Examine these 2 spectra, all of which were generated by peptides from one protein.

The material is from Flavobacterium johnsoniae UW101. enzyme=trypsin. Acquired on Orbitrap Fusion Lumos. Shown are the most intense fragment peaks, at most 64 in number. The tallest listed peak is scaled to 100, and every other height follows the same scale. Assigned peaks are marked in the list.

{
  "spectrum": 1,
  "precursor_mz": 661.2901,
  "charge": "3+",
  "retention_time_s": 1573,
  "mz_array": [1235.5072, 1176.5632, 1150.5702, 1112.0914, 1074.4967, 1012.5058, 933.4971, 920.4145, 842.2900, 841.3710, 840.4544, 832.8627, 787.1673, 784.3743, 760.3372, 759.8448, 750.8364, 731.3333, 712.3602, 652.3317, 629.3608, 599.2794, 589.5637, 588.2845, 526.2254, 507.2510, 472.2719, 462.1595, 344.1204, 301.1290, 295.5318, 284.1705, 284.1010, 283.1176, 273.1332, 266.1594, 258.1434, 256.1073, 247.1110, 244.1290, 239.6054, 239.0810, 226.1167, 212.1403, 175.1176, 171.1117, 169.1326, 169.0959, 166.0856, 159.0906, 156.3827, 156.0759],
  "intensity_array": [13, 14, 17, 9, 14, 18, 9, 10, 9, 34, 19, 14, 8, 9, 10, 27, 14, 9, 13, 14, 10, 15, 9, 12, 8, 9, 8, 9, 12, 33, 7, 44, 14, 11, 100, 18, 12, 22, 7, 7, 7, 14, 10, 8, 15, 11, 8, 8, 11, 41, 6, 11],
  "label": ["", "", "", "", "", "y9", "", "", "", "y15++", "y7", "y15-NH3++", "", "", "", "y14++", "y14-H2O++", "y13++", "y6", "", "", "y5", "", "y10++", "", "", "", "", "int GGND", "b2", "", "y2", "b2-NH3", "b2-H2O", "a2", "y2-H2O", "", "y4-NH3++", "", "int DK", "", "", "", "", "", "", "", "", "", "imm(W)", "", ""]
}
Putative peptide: NWYGGNDYGDKLAEDHK
Assignment confidence: secure

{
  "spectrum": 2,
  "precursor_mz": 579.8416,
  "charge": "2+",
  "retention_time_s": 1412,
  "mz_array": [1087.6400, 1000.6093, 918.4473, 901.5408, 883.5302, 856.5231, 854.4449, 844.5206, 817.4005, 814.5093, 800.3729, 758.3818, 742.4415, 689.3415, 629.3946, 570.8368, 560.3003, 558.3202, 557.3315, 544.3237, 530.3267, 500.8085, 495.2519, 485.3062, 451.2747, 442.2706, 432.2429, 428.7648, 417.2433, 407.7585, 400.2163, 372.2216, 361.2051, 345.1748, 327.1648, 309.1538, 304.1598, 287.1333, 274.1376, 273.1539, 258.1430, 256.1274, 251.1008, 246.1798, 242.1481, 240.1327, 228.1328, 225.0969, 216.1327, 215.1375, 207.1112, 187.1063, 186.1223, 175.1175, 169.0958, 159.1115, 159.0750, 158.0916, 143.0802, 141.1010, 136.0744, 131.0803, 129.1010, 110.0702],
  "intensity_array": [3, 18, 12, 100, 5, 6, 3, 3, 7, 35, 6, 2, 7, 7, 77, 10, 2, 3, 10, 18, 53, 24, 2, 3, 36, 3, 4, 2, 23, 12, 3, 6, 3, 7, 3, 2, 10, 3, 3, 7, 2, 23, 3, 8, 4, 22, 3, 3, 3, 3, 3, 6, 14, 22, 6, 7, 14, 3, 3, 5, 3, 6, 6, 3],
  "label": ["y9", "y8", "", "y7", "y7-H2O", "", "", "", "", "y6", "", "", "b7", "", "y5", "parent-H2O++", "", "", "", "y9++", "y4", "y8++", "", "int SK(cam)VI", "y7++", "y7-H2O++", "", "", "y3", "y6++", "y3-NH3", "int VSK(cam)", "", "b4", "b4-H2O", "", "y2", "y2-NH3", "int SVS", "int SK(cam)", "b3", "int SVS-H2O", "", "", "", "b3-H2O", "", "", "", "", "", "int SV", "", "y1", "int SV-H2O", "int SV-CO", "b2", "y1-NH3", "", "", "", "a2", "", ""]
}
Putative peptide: ASVSK(cam)VIIER
Assignment confidence: probable

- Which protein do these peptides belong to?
  Small ribosomal subunit protein uS3 (rpsC, A5FMZ4).

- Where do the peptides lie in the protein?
  NWYGGNDYGDKLAEDHK (21-37), ASVSKVIIER (49-58).

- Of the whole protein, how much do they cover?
  27 of 252 residues (11%).